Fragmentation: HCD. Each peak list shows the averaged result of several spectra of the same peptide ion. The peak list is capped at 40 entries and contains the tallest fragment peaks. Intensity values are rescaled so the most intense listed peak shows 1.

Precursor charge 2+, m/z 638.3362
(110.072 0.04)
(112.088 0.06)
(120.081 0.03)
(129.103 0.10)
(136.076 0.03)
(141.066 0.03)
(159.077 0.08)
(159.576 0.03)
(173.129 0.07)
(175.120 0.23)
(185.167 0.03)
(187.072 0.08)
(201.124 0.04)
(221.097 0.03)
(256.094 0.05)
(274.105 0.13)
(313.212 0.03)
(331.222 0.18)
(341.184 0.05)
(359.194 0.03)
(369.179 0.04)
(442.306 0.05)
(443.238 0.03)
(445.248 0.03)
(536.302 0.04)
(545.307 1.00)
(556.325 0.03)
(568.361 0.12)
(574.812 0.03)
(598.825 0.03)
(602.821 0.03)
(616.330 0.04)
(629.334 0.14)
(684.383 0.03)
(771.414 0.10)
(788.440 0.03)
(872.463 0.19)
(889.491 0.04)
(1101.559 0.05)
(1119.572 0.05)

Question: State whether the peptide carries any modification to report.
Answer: Negative.

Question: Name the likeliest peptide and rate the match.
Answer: ADSITSQLERR, 99%

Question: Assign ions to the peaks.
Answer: 545.31 y9++, 175.12 y1, 872.46 y7-NH3, 331.22 y2, 629.33 precursor-H2O++, 274.11 b3, 771.41 y6-NH3, 159.08 a2, 187.07 b2, 173.13 internal-SI-CO, 112.09 imm R-NH3, 256.09 b3-H2O, 1101.56 b10, 369.18 b4-H2O, 536.30 y9-H2O++, 889.49 y7, 201.12 internal-SI, 445.25 y7++, 556.33 y4-NH3, 788.44 y6, 684.38 y5-NH3, 313.21 y2-H2O, 443.24 y3-NH3, 602.82 y10++

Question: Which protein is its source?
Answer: Small ribosomal subunit protein uS3 (rpsC, P0A7V3), residues 117 to 127.